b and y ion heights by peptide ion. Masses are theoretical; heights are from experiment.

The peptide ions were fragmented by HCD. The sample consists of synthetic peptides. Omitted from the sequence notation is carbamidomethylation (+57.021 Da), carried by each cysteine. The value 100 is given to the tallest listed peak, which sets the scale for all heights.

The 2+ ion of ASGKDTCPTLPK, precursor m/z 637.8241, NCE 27
147.113 [4.0] "y1"; 159.076 [3.0] "b2"; 244.166 [100.0] "y2"; 344.193 [4.0] "b4"; 357.250 [7.0] "y3"; 459.220 [10.0] "b5"; 459.703 [3.0] "b9^2"; 516.245 [2.0] "b10^2"; 530.279 [10.0] "y9^2"; 555.350 [13.0] "y5";
558.790 [32.0] "y10^2"; 560.267 [4.0] "b6"; 602.306 [22.0] "y11^2"; 715.381 [7.0] "y6"; 720.298 [11.0] "b7"; 816.428 [15.0] "y7"; 918.399 [5.0] "b9"; 931.455 [34.0] "y8"; 1031.483 [41.0] "b10"; 1059.550 [2.0] "y9";
1116.572 [5.0] "y10"

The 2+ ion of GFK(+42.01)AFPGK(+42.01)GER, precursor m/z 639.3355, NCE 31
175.119 [4.0] "y1"; 205.097 [6.0] "b2"; 343.185 [3.0] "y6^2"; 361.183 [5.0] "y3"; 375.203 [49.0] "b3"; 416.719 [3.0] "y7^2"; 446.240 [16.0] "b4"; 531.289 [1.0] "y4"; 537.291 [3.0] "y9^2"; 588.310 [6.0] "y5";
593.308 [3.0] "b5"; 685.363 [100.0] "y6"; 832.431 [44.0] "y7"; 903.468 [56.0] "y8"; 1073.574 [6.0] "y9"

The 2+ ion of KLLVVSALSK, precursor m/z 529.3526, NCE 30
147.113 [12.4] "y1"; 234.145 [18.6] "y2"; 242.186 [17.5] "b2"; 347.229 [6.2] "y3"; 355.270 [12.4] "b3"; 454.339 [9.3] "b4"; 505.298 [15.5] "y5"; 604.366 [33.0] "y6"; 703.435 [43.3] "y7"; 711.476 [6.2] "b7";
816.519 [100.0] "y8"; 824.560 [9.3] "b8"; 911.592 [5.2] "b9"; 929.603 [56.7] "y9"